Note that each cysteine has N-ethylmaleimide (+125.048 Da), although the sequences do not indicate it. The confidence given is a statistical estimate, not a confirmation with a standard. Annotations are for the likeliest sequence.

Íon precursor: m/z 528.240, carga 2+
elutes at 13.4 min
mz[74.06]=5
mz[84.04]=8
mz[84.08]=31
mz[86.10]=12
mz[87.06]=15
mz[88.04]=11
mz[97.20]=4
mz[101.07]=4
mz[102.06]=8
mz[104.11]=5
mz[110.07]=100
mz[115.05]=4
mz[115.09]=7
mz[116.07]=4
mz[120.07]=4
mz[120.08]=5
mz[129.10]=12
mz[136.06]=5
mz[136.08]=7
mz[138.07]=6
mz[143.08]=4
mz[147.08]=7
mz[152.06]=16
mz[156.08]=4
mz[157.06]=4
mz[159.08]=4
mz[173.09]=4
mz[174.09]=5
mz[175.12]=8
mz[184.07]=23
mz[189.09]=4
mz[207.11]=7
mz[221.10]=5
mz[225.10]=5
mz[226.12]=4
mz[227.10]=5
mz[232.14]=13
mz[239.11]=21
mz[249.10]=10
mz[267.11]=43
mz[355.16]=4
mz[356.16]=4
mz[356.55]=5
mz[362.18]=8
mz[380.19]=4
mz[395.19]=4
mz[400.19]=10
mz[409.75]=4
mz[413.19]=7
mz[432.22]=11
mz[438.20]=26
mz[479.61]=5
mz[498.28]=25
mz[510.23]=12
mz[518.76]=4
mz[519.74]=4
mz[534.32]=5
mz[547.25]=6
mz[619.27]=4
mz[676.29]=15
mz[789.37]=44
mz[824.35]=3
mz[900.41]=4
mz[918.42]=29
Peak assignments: y(1) +R (175.12) | y(2) +G (232.14) | y(4) +AE (432.22) | y(5) +D (547.25) | y(6) +E (676.29) | y(7) +L (789.37) | y(7)^2 (395.19) | y(8) +E (918.42) | b(2) +HE (267.11) | b(3) +L (380.19) | b(7) (824.35) | y(8)-18 (900.41) | b(2)-18 (249.10) | b(3)-18 (362.18) | a(2) (239.11) | immonium E-18 (84.04) | immonium L/I (86.10) | immonium D (88.04) | immonium E (102.06) | immonium H (110.07)
Proposed peptide: HELEDAEGR
Estimated confidence: 0.99
Chemical formula: C42H66N14O18; Calculated mass: 1054.4680 Da; Bonds covered: 7 of 8; Protein match: Paramyosin (unc-15, P10567); Residues: 829-837; Species: Caenorhabditis elegans; Observed mass: 1054.465 Da; Residues the ladder does not order: A6-E7

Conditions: The sample was obtained from Caenorhabditis elegans. Study of how proteasome loss changes ubiquitinated peptides in young adult Caenorhabditis elegans. Day-5 adult worms were fed control vector RNAi or rpn-6 RNAi, and diGly-modified peptides were enriched and quantified label-free. Experimental condition: material: whole worms; genotype: wild type; time: day 5 of adulthood; extract: diGly (K-ε-GG) peptide enrichment; treatment: vector RNAi (control). The peptides result from digestion with trypsin. Data were collected with HCD fragmentation on Q Exactive HF.